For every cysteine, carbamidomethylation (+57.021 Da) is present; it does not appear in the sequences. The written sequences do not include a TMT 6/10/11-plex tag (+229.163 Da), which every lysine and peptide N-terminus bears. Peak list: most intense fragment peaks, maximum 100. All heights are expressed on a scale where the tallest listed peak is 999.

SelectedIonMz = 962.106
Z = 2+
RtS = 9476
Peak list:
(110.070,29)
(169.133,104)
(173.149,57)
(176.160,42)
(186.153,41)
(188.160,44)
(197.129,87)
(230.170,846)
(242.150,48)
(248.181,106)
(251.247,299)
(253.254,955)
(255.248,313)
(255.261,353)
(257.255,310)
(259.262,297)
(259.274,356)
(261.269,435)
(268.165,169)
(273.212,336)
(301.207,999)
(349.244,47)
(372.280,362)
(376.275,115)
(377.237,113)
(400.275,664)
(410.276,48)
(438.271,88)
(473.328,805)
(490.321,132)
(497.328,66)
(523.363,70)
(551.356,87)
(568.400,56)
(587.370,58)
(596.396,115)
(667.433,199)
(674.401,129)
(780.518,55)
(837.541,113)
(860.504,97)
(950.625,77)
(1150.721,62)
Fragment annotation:
mz,ion
376.275,y1 +K
473.328,y2 +P
587.370,y3 +N
674.401,y4 +S
860.504,y6 +SV
301.207,b1 +A
400.275,b2 +V
497.328,b3 +P
596.396,b4 +V
667.433,b5 +A
780.518,b6 +L
837.541,b7 +G
950.625,b8 +L
273.212,a1
372.280,a2
568.400,a4
169.133,int(VP-28)
197.129,int(VP)
242.150,int(ALG)
268.165,int(PVA)
438.271,int(PVALG)
551.356,int(PVALGL)
230.170,whole tag
Putative peptide: AVPVALGLISVSNPK
Probability correct: 99%
Elemental formula: C83[13C]8H157N19[15N]2O23 | Theoretical neutral mass: 1922.1970 Da | Cleavages seen: 13 of 14 | Species: Mytilus galloprovincialis | Measured neutral mass: 1922.197 Da | Stretches of unproven order: S10-V11

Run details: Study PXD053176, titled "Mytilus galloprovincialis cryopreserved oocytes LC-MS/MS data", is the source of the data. Source organism: Mytilus galloprovincialis. Sample conditions: material: oocytes; multiplexed conditions: seawater control, DMSO 1.5 M, ethylene glycol 1.5 M, each cryoprotectant with flash freezing or monitored slow freezing; fraction: 8. Proteolysis: trypsin. The peptides were measured on LTQ Orbitrap Elite.